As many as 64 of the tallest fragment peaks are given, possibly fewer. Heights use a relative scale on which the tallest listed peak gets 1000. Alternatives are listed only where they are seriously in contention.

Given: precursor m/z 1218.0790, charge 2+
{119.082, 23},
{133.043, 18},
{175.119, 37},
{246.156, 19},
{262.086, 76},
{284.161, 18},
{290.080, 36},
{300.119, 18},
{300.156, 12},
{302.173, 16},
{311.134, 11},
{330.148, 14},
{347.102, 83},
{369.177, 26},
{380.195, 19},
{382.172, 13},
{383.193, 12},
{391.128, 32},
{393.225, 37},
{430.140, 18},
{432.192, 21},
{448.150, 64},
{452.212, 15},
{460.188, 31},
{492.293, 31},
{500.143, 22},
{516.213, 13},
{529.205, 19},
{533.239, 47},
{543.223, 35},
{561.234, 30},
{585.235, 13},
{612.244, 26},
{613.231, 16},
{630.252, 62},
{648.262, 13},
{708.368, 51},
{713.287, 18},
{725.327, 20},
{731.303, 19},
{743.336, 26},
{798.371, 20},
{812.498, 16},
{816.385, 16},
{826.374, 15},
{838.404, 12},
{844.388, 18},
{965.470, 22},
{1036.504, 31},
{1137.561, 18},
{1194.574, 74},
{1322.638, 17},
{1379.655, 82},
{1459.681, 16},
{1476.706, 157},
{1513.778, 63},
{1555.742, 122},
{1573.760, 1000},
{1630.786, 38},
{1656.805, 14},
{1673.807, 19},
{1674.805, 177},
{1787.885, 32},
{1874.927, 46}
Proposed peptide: TC[Carbamidomethyl]EGLSITPPGQGTAQESEVFAR
Conf.: almost certain
Molecular formula: C102H163N29O38S | Calculated mass: 2434.1435 Da | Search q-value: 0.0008
Interpreted peaks: 175.119 [y1], 246.156 [y2], 393.225 [y3], 492.293 [y4], 708.368 [y6], 965.470 [y8], 1036.504 [y9], 1137.561 [y10], 1194.574 [y11], 1322.638 [y12], 1379.655 [y13], 1476.706 [y14], 1573.760 [y15], 1674.805 [y16], 1787.885 [y17], 1874.927 [y18], 262.086 [b2], 391.128 [b3], 448.150 [b4], 561.234 [b5], 648.262 [b6], 1459.681 [y14-NH3], 1555.742 [y15-H2O], 1656.805 [y16-H2O], 430.140 [b4-H2O], 543.223 [b5-H2O], 630.252 [b6-H2O], 743.336 [b7-H2O], 844.388 [b8-H2O], 533.239 [a5], 284.161 [int(SIT-H2O)], 290.080 [int(C[Carbamidomethyl]E)], 300.156 [int(EGL)], 302.173 [int(SIT)], 347.102 [int(C[Carbamidomethyl]EG)], 380.195 [int(PPGQ)], 460.188 [int(C[Carbamidomethyl]EGL)], 133.043 [Imm-C(cam)]

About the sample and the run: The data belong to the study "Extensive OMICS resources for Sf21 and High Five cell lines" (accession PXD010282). The study's record names Spodoptera frugiperda and Trichoplusia ni. Recorded for this sample: strain: Sf21; material: cells; extract: tryptic peptides, high pH reversed-phase prefractionated; method: MaxQuant Andromeda peak list, HCD FTMS. Enzyme: trypsin. Charge deconvolution was applied to those fragments whose charge was readable.